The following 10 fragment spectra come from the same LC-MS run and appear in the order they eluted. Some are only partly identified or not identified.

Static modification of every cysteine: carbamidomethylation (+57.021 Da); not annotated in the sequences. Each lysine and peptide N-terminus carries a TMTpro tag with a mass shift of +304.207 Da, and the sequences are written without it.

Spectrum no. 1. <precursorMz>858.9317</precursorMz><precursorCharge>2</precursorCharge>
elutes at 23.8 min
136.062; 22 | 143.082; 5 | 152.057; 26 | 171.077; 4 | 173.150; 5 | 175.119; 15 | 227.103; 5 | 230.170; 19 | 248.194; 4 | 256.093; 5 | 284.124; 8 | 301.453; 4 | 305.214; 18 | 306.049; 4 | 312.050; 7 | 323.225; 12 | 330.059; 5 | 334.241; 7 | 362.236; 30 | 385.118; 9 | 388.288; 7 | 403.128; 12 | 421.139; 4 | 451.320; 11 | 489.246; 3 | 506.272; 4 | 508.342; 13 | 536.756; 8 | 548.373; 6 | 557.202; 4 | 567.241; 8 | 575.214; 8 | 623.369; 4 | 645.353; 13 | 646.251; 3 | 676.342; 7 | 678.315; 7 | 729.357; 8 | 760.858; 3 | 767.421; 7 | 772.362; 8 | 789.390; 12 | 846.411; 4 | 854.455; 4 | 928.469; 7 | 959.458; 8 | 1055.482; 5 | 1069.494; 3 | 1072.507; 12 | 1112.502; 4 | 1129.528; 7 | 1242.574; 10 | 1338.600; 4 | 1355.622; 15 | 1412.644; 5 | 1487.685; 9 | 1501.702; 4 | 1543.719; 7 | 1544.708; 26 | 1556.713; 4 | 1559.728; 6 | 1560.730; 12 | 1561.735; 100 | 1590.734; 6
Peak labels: y1 +R = 175.119, y4 +PSF = 506.272, y6 +P[Oxidation]G = 676.342, y7 +P[Oxidation] = 789.390, y8 +G = 846.411, y9 +P[Oxidation] = 959.458, y10 +P[Oxidation] = 1072.507, y10 2+ = 536.756, y11 +G = 1129.528, y12 +P[Oxidation] = 1242.574, y13 +P[Oxidation] = 1355.622, y13 2+ = 678.315, b1 +G = 362.236, b4 +P[Oxidation]P[Oxidation]G = 645.353, b7 +P[Oxidation]P[Oxidation]G = 928.469, y4-NH3 = 489.246, y7-NH3 = 772.362, y10-NH3 = 1055.482, y11-NH3 = 1112.502, y13-NH3 = 1338.600, a1 = 334.241, internal P[Oxidation]P[Oxidation]G = 284.124, internal P[Oxidation]P[Oxidation]GP[Oxidation]P[Oxidation]G = 567.241, whole tag = 305.214
Peptide candidates:
- GP[Oxidation]P[Oxidation]GP[Oxidation]P[Oxidation]GP[Oxidation]P[Oxidation]GPSFR (75%)

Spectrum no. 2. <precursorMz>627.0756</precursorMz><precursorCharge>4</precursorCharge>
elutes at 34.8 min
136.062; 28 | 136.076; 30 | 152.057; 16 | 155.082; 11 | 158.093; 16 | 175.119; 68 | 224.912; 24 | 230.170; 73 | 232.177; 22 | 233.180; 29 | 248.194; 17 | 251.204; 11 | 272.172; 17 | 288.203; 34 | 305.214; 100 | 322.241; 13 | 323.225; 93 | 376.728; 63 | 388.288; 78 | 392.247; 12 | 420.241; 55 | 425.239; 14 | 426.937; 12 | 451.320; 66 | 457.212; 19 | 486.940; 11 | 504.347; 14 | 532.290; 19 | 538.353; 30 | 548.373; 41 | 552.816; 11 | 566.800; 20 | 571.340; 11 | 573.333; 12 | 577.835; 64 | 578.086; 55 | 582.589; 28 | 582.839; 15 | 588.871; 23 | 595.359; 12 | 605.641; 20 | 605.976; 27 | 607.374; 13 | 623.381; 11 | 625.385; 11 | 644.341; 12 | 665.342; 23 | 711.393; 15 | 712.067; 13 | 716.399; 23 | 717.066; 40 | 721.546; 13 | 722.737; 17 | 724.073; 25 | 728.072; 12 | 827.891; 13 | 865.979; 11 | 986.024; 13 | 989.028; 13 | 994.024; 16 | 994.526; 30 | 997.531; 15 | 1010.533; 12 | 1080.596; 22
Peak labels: y1 +K = 451.320, y2 +S = 538.353, b1 +D = 420.241, b4 +TSG = 665.342, b7 2+ +LER = 532.290, y3-H3PO4 = 607.374, y5-H3PO4 2+ = 588.871, b8-H3PO4 2+ = 566.800, a1 = 392.247, whole tag = 305.214
Peptide candidates:
- DTSGLERS[Phospho]HKS[Phospho]SK selected as M+1 (55%)

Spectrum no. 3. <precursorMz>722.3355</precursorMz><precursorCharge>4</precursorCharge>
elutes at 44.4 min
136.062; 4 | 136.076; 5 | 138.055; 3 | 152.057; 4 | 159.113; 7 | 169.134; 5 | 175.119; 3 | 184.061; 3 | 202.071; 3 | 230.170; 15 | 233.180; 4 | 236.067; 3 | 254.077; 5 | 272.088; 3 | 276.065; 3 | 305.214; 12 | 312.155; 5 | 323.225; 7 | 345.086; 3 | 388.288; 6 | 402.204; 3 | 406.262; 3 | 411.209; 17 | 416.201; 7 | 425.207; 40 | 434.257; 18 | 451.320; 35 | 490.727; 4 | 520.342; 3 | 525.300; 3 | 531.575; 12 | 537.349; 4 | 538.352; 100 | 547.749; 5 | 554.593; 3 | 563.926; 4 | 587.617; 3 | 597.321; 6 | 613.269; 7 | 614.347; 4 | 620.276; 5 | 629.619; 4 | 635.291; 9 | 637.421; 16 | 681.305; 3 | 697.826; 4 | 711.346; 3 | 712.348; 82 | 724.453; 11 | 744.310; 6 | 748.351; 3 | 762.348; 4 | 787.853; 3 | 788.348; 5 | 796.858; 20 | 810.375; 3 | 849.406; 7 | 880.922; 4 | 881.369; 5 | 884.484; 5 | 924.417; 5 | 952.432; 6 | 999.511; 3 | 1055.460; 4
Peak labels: y1 +K = 451.320, y2 +S = 538.352, y3 +V = 637.421, y4 +S = 724.453, y5 +C = 884.484, y6 +D = 999.511, b1 +E = 434.257, b2 +Y = 597.321, b3 +D = 712.348, b4 +H = 849.406, b4 2+ = 425.207, b5 2+ +M = 490.727, b6 2+ +N = 547.749, b9 2+ +GSR = 697.826, b10 2+ +E = 762.348, y2-H2O = 520.342, b4-H2O 2+ = 416.201, b11-H3PO4 2+ = 796.858, b14-H3PO4 2+ = 952.432, a1 = 406.262, internal DC = 276.065, internal PVD = 312.155, Imm-Y = 136.076, whole tag = 305.214
Peptide candidates:
- EYDHMNGSRES[Phospho]PVDCSVSK selected as M+1 (99%)

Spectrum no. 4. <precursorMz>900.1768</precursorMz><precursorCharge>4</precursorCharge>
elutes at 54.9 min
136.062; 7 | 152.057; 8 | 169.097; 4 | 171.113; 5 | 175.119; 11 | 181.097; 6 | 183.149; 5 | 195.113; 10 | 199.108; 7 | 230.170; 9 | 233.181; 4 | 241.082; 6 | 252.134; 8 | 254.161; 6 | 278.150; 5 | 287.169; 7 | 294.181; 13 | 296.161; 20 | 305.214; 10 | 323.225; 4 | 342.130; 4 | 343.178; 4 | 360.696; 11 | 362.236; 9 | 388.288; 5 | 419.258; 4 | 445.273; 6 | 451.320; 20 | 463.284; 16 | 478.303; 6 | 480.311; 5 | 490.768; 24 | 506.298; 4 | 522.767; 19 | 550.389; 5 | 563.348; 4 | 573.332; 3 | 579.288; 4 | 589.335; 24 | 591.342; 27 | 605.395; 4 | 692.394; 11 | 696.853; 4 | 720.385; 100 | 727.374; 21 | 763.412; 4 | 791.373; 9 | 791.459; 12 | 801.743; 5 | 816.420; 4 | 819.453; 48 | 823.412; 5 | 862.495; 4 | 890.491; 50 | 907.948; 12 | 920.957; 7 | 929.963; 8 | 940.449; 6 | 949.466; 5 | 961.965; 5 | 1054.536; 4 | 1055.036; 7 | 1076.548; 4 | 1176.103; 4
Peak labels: y1 +R = 175.119, y7 = 791.373, y9 2+ +PR = 522.767, b1 +G = 362.236, b2 +T = 463.284, b3 +Q = 591.342, b4 +E = 720.385, b5 +V = 819.453, b6 +A = 890.491, y7-CH4SO = 727.374, y9-CH4SO 2+ = 490.768, y18-H3PO4 2+ = 961.965, b2-H2O = 445.273, b3-H2O = 573.332, a3 = 563.348, a4 = 692.394, a5 = 791.459, a6 = 862.495, internal AP = 169.097, internal VA = 171.113, internal TP-H2O = 181.097, internal PP = 195.113, internal TP = 199.108, internal PR = 254.161, whole tag = 305.214
Peptide candidates:
- GTQEVAPPT[Phospho]PLTPTSHTANTS[Phospho]PRPVSGM[Oxidation]ER selected as M+1 (30%)
- GTQEVAPPTPLT[Phospho]PTSHTANTS[Phospho]PRPVSGM[Oxidation]ER selected as M+1 (20%)
- GTQEVAPPT[Phospho]PLTPTS[Phospho]HTANTSPRPVSGM[Oxidation]ER selected as M+1 (5%)
- GTQEVAPPTPLT[Phospho]PTS[Phospho]HTANTSPRPVSGM[Oxidation]ER selected as M+1 (5%)

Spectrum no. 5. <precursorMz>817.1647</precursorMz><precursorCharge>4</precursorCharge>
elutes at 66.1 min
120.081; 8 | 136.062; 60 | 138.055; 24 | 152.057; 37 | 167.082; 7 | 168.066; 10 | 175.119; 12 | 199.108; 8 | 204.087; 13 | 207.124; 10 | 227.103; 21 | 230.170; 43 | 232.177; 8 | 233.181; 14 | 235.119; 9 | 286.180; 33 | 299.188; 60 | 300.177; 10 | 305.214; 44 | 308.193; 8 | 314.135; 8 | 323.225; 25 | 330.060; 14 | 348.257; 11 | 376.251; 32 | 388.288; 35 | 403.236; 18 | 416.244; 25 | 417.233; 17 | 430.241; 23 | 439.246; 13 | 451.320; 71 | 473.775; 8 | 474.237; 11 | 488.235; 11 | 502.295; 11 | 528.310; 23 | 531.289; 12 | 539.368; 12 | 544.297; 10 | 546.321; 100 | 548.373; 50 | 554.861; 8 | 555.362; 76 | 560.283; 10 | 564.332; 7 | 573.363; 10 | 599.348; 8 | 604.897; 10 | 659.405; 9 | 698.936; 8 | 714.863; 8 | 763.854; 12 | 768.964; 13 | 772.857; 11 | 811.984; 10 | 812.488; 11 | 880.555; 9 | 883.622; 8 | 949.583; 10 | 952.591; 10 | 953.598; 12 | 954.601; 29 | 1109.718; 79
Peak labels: y1 +K = 451.320, y2 +K = 883.622, y4 +PE = 1109.718, y4 2+ = 555.362, y5 2+ +V = 604.897, y7 2+ +ST = 698.936, y9 2+ +PE = 811.984, b1 +A = 376.251, b6 2+ = 488.235, b3-H3PO4 = 546.321, b6-H3PO4 2+ = 439.246, b12-H3PO4 2+ = 772.857, a1 = 348.257, internal PES = 314.135, internal PPHLD = 560.283, internal PEK = 659.405, whole tag = 305.214, y9 2+ iso1 = 812.488
Peptide candidates:
- ATS[Phospho]PPHLDGTS[Phospho]NPESTVPEKK selected as M+1 (50%)
- ATS[Phospho]PPHLDGT[Phospho]SNPESTVPEKK selected as M+1 (35%)

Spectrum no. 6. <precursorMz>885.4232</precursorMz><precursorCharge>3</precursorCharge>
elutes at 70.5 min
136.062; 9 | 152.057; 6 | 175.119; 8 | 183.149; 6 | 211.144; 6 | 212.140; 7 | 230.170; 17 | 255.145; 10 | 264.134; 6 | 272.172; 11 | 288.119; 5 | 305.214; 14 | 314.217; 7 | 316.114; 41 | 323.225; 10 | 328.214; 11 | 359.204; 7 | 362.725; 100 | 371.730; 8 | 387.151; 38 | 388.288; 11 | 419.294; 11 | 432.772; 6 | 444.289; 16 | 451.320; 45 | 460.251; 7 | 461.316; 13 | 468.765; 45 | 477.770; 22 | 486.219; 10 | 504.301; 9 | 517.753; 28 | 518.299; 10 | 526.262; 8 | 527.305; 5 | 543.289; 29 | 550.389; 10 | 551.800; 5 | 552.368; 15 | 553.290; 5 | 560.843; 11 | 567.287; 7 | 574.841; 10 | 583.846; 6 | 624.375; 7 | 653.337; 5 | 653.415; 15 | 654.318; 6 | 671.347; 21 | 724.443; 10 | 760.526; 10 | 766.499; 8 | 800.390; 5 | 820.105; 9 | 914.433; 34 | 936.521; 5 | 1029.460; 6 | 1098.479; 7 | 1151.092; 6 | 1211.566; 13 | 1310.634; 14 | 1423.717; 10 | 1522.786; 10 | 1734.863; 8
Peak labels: y1 +R = 175.119, y2 +P = 272.172, y3 +S = 359.204, y5 +HG = 553.290, y2-NH3 = 255.145, whole tag = 305.214
Peptide candidates:
- ESMERHY[Phospho]LRVTAQDHGSPR selected as M+1 (15%)
- LCLASSVM[Oxidation]RSGDQNWVS[Phospho]VSR selected as M+2 (10%)
- LCLASSVM[Oxidation]RS[Phospho]GDQN[Deamidated]WVSVSR selected as M+1 (5%)
- LCLASSVM[Oxidation]RS[Phospho]GDQNWVSVSR selected as M+2 (5%)

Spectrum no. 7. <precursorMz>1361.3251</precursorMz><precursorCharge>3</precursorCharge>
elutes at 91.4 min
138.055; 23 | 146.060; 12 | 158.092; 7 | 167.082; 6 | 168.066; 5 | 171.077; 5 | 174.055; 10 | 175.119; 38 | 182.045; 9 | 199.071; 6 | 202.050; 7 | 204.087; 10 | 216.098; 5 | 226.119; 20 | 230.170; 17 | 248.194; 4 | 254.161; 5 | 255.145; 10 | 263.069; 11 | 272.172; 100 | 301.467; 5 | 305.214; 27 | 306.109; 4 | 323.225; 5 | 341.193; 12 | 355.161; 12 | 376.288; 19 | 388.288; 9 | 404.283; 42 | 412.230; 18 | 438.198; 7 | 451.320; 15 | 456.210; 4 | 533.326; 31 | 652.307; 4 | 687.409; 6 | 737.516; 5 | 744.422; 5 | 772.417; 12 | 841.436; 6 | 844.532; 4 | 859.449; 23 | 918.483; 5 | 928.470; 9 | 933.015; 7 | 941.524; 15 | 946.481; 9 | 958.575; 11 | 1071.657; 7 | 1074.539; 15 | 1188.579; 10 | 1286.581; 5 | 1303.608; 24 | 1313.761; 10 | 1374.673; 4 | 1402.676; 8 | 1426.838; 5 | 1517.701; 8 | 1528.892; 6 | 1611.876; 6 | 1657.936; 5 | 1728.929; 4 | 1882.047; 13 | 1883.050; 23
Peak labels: y1 +R = 175.119, y2 +P = 272.172, b1 +V = 404.283, b2 +E = 533.326, y1-NH3 = 158.092, y2-H2O = 254.161, y2-NH3 = 255.145, y3-H3PO4 = 341.193, y4-H3PO4 = 412.230, y5-H3PO4 = 844.532, y6-H3PO4 = 958.575, y7-H3PO4 = 1071.657, y9-H3PO4 = 1313.761, y10-H3PO4 = 1426.838, y14-H3PO4 = 1882.047, y14-H3PO4 2+ = 941.524, a1 = 376.288, internal SQ = 216.098, internal PQ = 226.119, internal PQE = 355.161, internal PQET = 456.210, whole tag = 305.214, y14-H3PO4 iso1 = 1883.050
Peptide candidates:
- VEM[Oxidation]GTSSQNDVDMSWIPQETLNQINKAS[Phospho]PR selected as M+2 (85%)

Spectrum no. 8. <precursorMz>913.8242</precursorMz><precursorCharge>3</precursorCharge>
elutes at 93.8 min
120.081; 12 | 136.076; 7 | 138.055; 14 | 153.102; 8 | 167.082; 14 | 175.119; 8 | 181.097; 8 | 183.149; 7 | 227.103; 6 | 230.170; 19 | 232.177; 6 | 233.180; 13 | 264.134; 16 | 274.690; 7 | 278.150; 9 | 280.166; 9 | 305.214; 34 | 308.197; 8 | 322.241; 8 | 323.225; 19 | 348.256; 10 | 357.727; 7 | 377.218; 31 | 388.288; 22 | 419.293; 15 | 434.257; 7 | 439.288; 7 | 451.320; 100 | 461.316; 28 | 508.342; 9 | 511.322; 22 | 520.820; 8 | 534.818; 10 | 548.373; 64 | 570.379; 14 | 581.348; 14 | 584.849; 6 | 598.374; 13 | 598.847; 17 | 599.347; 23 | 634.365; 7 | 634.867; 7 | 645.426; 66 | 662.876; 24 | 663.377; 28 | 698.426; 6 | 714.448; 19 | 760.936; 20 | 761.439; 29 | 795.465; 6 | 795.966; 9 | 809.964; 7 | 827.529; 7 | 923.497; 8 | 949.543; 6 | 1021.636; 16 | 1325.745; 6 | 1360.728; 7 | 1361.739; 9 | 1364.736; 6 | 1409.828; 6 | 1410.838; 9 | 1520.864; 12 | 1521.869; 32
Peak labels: y1 +K = 451.320, y2 +P = 548.373, y2 2+ = 274.690, y3 +P = 645.426, b1 +R = 461.316, b2 +H = 598.374, b6 2+ = 534.818, b7 2+ +Q = 598.847, b8 2+ +A = 634.365, b9 2+ +G = 662.876, y4-H3PO4 = 714.448, y4-H3PO4 2+ = 357.727, y5-H3PO4 = 827.529, y7-H3PO4 = 1021.636, y7-H3PO4 2+ = 511.322, b2-NH3 = 581.348, b11-H3PO4 = 1520.864, b11-H3PO4 2+ = 760.936, a2 = 570.379, internal PPL = 308.197, Imm-Y = 136.076, whole tag = 305.214, b7 2+ iso1 = 599.347, b8 2+ iso1 = 634.867, b9 2+ iso1 = 663.377, b11-H3PO4 2+ iso1 = 761.439, b11-H3PO4 iso1 = 1521.869
Peptide candidates:
- RHPPLYQAGLT[Phospho]PPLS[Phospho]PPK selected as M+2 (99%)

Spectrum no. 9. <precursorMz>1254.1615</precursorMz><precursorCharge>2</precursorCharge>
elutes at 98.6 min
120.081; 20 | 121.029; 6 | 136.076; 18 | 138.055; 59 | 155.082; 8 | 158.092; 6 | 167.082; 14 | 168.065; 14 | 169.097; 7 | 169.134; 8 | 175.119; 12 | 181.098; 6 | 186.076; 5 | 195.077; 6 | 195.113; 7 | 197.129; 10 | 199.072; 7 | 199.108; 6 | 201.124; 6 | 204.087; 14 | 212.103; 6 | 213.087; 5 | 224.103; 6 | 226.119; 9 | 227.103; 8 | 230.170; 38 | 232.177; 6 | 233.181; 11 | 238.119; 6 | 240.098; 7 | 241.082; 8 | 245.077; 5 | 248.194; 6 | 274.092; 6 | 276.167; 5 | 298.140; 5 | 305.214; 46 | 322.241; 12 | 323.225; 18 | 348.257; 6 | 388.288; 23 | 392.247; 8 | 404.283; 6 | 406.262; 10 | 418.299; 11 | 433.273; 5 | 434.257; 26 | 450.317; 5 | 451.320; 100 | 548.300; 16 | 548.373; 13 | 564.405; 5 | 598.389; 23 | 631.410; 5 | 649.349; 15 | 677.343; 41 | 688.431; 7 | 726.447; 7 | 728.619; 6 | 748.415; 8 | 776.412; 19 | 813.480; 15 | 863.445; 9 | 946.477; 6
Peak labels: y1 +K = 451.320, y2 +F = 598.389, y3 +Q = 726.447, y4 +S = 813.480, b1 +E = 434.257, b2 +N = 548.300, b3 +E = 677.343, b4 +V = 776.412, b5 +S = 863.445, b6-H2O = 946.477, a1 = 406.262, a3 = 649.349, a4 = 748.415, Imm-F = 120.081, whole tag = 305.214
Peptide candidates:
- ENEVSTSATDELLSQFK selected as M+1 (99%)

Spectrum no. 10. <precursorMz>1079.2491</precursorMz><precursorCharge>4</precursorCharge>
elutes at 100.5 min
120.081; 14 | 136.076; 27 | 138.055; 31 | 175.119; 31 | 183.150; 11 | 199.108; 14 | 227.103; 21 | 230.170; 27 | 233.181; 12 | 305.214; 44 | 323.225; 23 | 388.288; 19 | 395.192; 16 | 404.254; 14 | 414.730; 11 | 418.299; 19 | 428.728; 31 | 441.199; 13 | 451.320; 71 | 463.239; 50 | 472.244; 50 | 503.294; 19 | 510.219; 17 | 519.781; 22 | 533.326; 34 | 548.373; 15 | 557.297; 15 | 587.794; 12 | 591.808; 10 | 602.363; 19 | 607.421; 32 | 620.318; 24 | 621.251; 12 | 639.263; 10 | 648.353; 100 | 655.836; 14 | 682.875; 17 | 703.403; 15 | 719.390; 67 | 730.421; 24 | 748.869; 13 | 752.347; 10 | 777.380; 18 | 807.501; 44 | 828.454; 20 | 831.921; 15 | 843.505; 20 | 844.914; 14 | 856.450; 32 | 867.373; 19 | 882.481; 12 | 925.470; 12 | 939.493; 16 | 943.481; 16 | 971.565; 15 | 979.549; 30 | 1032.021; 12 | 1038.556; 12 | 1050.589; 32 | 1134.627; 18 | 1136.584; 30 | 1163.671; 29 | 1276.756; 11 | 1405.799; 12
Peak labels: y1 +R = 175.119, y2 +K = 607.421, y4 +AE = 807.501, y4 2+ = 404.254, y6 +GD = 979.549, y7 +A = 1050.589, y8 +L = 1163.671, y9 +I = 1276.756, y10 +E = 1405.799, y10 2+ = 703.403, y14 2+ = 939.493, b1 +L = 418.299, b2 +D = 533.326, b3 +D = 648.353, b4 +A = 719.390, b5 +H = 856.450, b5 2+ = 428.728, b6 +S = 943.481, b6 2+ = 472.244, b8 2+ +LG = 557.297, y18-H3PO4 2+ = 1136.584, b6-H2O = 925.470, b6-H2O 2+ = 463.239, b7-H2O = 1038.556, b7-H2O 2+ = 519.781, b9-H3PO4 2+ = 591.808, b10-H3PO4 2+ = 620.318, b11-H3PO4 2+ = 655.836, b13-H3PO4 2+ = 748.869, b14-H3PO4 2+ = 777.380, a5 = 828.454, internal EP-CO = 199.108, internal EP = 227.103, Imm-Y = 136.076, whole tag = 305.214
Peptide candidates:
- LDDAHSLGS[Phospho]GAGEGYEPIS[Phospho]DDELDEILAGDAEKR selected as M+1 (85%)
- LDDAHSLGS[Phospho]GAGEGY[Phospho]EPISDDELDEILAGDAEKR selected as M+1 (10%)

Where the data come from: In terms of species, the sample is from Mus musculus. Sample details: run type: fraction series; material: leukemia cells from xenograft; health: CRLF2-rearranged Ph-like B-cell acute lymphoblastic leukemia; treatment: ruxolitinib in vivo; extract: TiO2 phosphopeptide enrichment; mixed channels: ruxolitinib 0, 3, 7, 28, 56 days in two xenograft models; fraction: 15. Enzymatic digestion was performed using trypsin. Mass spectrometer Q Exactive HF, fragmentation HCD.